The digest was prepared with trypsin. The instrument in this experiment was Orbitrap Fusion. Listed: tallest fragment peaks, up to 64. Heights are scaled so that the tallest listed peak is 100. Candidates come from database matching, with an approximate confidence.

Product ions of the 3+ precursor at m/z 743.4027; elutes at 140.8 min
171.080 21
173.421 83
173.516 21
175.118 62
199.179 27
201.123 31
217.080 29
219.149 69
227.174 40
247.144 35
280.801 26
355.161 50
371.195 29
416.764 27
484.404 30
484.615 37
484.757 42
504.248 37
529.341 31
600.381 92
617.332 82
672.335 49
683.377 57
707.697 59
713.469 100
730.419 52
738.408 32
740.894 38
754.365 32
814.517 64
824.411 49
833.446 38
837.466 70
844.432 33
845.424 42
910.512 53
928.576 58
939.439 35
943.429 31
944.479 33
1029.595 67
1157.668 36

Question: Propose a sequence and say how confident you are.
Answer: FVEQLIDPEQTNTLAQILR [confident]

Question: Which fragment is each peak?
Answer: 175.118 (y1), 199.179 (int LI-CO), 219.149 (a2), 227.174 (int LI), 247.144 (b2), 355.161 (int PEQ), 371.195 (int EQL), 504.248 (b4), 529.341 (y4), 600.381 (y5), 617.332 (b5), 683.377 (y12-H2O++), 713.469 (y6), 730.419 (b6), 740.894 (y13-H2O++), 814.517 (y7), 845.424 (b7), 1029.595 (y9), 1157.668 (y10)

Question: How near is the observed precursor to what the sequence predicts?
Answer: Using the theoretical m/z of 743.4022, one obtains an error of +0.6 ppm.

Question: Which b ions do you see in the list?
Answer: b2, b4, b5, b6 and b7.

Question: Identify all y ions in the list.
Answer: y1, y4, y5, y6, y7, y9 and y10.

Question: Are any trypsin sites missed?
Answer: Count: 0.